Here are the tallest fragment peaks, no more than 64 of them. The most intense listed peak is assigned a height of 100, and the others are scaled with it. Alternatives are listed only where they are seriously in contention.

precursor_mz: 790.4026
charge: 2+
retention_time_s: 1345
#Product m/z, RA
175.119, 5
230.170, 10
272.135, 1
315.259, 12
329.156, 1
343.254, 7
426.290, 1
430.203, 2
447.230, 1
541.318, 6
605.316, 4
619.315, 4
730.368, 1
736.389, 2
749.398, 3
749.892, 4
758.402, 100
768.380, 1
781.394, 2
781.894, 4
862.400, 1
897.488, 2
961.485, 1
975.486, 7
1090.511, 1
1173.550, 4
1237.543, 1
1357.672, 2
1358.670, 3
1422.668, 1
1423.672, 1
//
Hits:
- (tmt)-IM(ox)DINEATTGNR 99%
Elemental formula: C61[13C]4H111N18[15N]O24S; Calculated mass: 1578.7875 Da; Bonds covered: 7 of 11; Taxon: Oceanidesulfovibrio marinus; Order taken from the database: N5-E6, A7-T8, T9-N11
Annotation: y1 175.119 | cleaved tag 230.170 | y2-NH3 272.135 | a1 315.259 | y3-NH3 329.156 | b1 343.254 | b2-CH4SO 426.290 | y4-NH3 430.203 | y4 447.230 | b3-CH4SO 541.318 | b3 605.316 | y6 619.315 | p-CH4SO^2 758.402 | p-H2O^2 781.394 | p-NH3^2 781.894 | y8 862.400 | b6-CH4SO 897.488 | b6 961.485 | y9 975.486 | y10 1090.511 | y11-CH4SO 1173.550 | y11 1237.543

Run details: Species sampled: Oceanidesulfovibrio marinus. Sample details: run type: fraction series; strain: CS1; material: cells. Proteins were subjected to digestion with trypsin. Mass spectrometer: Q Exactive Plus. Fragmentation method: HCD.